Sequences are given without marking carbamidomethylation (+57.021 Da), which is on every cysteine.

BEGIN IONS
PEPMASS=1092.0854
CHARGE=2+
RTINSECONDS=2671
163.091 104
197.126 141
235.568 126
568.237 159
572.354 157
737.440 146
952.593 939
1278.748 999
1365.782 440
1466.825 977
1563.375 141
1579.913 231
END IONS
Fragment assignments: y5 = 572.354; y9 = 952.593; y12 = 1278.748; y13 = 1365.782; y14 = 1466.825; y15 = 1579.913
Call: TAESGGTITSPTQPGLLLGNLR
Match confidence: probable, 90%
Other candidates: -
Formula: C93H159N27O33
Share of listed intensity explained: 82%
Backbone bonds with an ion: 6 of 21
Protein: Hypothetical lipoprotein (Fjoh_1437, A5FJZ7)
Position in protein: 265-286

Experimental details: The sample was prepared from Flavobacterium johnsoniae UW101. Experimental condition: strain: UW101; extract: SDS-PAGE gel bands, trypsin digest. Protein cleavage by trypsin. Spectrometer: Orbitrap Fusion Lumos.